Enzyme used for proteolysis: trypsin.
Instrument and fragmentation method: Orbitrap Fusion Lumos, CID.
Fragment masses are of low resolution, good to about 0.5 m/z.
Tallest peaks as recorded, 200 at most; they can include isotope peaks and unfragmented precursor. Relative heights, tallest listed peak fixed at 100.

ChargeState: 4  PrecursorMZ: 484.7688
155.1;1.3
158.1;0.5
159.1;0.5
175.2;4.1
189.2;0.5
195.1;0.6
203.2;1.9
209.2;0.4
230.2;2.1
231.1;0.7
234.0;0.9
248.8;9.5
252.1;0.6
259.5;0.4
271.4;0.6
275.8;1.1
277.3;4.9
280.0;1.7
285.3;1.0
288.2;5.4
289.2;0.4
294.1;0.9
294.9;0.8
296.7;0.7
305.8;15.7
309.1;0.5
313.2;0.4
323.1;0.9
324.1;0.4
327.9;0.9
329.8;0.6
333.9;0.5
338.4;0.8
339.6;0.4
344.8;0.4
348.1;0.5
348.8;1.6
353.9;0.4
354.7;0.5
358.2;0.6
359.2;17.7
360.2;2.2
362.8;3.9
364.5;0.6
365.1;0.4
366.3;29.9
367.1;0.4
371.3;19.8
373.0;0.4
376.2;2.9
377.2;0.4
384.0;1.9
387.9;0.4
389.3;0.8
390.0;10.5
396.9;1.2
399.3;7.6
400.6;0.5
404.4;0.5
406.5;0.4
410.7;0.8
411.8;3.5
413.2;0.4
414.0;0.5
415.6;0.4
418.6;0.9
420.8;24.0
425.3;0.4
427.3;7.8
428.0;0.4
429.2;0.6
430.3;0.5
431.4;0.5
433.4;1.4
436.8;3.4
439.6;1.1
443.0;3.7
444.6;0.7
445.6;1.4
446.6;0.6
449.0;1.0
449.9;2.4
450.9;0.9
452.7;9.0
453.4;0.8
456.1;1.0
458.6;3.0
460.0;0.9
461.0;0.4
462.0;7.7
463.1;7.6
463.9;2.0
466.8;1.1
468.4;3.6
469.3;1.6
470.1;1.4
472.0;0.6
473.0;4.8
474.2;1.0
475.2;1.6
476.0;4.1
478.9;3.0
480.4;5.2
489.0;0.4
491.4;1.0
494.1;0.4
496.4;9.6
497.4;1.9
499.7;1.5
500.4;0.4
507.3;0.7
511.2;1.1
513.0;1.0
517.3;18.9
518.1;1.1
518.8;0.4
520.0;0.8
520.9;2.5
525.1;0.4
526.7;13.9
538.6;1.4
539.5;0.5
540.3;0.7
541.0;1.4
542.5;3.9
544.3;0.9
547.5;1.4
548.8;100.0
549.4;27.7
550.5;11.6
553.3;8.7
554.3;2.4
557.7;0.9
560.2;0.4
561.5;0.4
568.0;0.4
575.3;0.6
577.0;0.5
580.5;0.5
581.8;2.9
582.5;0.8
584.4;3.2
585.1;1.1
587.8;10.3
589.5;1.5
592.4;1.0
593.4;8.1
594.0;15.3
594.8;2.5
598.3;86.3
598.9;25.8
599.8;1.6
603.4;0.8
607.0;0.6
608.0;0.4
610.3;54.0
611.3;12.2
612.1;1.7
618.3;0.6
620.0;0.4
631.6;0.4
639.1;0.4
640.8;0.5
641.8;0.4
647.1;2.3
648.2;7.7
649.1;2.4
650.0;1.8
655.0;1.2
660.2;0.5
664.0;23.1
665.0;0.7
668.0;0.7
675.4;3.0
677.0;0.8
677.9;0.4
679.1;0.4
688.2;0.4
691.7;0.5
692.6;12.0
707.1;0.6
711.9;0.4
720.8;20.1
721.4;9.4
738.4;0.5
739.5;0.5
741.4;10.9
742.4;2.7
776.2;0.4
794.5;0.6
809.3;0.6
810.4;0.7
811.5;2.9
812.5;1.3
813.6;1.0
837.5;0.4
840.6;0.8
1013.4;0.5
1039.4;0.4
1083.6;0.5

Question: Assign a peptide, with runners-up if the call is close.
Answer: [TMT6plex]-K[TMT6plex]HEAGDVMGGHAIR, 99%

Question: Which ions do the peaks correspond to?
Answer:
175.2,y1
248.8,y4++
277.3,y5++
288.2,y2
305.8,y6++
359.2,y3
360.2,y3 iso1
371.3,y7++
420.8,y8++
427.3,b3++
496.4,y4
497.4,y4 iso1
526.7,b11+++
542.5,y11++
548.8,b6++
553.3,y5
554.3,y5 iso1
593.4,y6-NH3
598.3,b7++
610.3,y6
611.3,y6 iso1
664.0,b8++
675.4,y13++
692.6,b9++
720.8,b10++
741.4,y7
742.4,y7 iso1

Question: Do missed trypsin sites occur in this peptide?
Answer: After K1; 1 in total.

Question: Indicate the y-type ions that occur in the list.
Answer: y1, y2, y3, y4, y5, y6, y7, y8, y11 and y13.